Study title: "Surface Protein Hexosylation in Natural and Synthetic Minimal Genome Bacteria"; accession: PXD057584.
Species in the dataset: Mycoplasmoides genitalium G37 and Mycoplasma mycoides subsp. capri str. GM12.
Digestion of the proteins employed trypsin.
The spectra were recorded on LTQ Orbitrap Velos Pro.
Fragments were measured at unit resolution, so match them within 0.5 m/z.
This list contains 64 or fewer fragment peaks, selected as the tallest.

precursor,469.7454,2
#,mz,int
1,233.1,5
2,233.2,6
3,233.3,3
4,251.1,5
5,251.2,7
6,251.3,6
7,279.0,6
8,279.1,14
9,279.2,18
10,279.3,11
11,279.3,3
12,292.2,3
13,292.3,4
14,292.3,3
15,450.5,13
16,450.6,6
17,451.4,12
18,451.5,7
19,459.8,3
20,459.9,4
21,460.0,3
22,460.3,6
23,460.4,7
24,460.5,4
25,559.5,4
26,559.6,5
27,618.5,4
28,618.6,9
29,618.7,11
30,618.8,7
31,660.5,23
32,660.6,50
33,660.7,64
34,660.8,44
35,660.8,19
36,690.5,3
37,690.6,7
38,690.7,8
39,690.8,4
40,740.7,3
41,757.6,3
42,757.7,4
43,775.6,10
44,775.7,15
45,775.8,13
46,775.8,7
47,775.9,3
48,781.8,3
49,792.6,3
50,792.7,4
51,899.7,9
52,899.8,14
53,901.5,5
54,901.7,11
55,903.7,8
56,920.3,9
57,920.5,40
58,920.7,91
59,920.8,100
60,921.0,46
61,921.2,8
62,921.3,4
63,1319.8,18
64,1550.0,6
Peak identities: 559.6 = y5, 660.7 = y6 +T, 775.7 = y7 +D, 279.2 = b2 +YD, 792.7 = b7, 757.7 = y7-H2O, 251.2 = a2
Peptide candidates:
* YDTDAIIK [45%]
* something unlisted [55%]